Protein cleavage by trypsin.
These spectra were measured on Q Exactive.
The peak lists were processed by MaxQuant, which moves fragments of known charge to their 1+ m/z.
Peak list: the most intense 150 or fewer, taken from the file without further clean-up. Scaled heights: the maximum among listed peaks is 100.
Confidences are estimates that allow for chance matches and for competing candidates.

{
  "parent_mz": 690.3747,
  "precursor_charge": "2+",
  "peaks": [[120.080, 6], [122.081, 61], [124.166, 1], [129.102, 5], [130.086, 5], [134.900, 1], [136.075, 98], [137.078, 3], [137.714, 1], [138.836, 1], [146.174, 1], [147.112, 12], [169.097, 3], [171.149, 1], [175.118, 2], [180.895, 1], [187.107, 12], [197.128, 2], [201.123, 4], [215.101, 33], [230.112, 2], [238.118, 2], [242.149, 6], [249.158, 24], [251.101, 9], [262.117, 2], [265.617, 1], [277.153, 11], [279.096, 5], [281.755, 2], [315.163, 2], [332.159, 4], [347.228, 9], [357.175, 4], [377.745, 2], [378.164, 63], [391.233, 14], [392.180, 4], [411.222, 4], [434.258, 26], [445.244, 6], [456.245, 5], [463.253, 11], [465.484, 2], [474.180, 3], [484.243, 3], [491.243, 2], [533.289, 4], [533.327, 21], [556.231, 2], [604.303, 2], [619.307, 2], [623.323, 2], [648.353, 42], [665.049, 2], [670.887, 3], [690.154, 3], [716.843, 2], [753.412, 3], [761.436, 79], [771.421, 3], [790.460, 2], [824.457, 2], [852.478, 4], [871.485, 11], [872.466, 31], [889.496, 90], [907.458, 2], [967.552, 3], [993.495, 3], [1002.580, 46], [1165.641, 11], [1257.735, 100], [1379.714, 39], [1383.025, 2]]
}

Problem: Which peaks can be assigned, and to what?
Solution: y1 (147.112) | y3 (347.228) | y4 (434.258) | y5 (533.327) | y6 (648.353) | y7 (761.436) | y8 (889.496) | y9 (1002.580) | y10 (1165.641) | b2 (215.101) | b3 (378.164) | b4 (491.243) | b5 (619.307) | y1-H2O (129.102) | y1-NH3 (130.086) | y8-H2O (871.485) | y8-NH3 (872.466) | a2 (187.107) | a4 (463.253) | int. SI (201.123) | int. LQ (242.149) | int. YL-CO (249.158) | int. DY-CO (251.101) | int. YL (277.153) | int. DY (279.096) | int. QID (357.175) | int. DYL (392.180) | int. QIDV (456.245) | Y immonium (136.075) | Y immonium M+1 (137.078)

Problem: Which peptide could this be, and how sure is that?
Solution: VDYLQIDVSSIK
Match probability: 99%
Alternative assignments: none found

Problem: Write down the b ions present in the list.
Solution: b2, b3, b4 and b5.